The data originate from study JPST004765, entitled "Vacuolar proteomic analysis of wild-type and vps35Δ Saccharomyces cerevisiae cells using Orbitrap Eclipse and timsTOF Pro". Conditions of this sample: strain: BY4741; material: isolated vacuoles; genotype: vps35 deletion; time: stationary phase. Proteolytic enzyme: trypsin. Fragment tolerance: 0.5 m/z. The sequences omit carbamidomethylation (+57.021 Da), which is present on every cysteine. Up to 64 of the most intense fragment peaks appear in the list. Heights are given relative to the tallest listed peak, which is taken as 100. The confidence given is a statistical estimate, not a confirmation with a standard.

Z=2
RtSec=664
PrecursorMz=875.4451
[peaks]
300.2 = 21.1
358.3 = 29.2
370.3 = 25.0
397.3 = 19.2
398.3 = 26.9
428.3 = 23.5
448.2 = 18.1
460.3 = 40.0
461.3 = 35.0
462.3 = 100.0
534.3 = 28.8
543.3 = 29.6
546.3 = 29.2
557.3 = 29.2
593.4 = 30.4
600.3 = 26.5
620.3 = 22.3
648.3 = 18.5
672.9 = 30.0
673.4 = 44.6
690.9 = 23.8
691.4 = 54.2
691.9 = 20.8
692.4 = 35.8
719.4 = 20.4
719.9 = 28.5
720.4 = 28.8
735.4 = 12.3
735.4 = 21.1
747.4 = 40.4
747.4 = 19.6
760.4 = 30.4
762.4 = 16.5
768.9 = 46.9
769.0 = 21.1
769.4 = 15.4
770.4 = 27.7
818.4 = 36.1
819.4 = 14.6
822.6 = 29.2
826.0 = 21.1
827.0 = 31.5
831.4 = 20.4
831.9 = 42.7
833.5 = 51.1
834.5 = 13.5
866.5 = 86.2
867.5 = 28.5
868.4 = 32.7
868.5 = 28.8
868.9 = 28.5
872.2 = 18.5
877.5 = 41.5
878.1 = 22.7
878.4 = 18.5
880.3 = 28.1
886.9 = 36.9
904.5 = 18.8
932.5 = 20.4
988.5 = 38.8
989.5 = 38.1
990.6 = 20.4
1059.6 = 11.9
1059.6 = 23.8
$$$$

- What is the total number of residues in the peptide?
  Residues: 18.

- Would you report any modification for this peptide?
  No, there is none to report.

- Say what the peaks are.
  y4 at 462.3, y6 +DA at 648.3, y7 +V at 747.4, y8 +A at 818.4, y10 +AV at 988.5, y11 +A at 1059.6, y14++ +PSH at 690.9, y15++ +G at 719.4, y16++ +V at 768.9, y17++ +N at 826.0, b4 at 370.3, b7 +PSH at 691.4, b8 +A at 762.4, b9 +A at 833.5, b10 +V at 932.5, y3-NH3 at 358.3, b7-H2O at 673.4, a10 at 904.5, precursor-H2O++ at 866.5, y8 isotope at 819.4, b9 isotope at 834.5

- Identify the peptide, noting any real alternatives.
  VNVGPSHAAVAVDASEAR - confident, 99%

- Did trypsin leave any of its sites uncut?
  No, none.

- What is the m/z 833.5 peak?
  Peak m/z 833.5 -> b9: the first 9 residues (VNVGPSHAA), charge 1+.

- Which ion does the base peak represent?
  The signal at m/z 462.3 corresponds to y4, namely the last 4 residues (SEAR), charge 1+.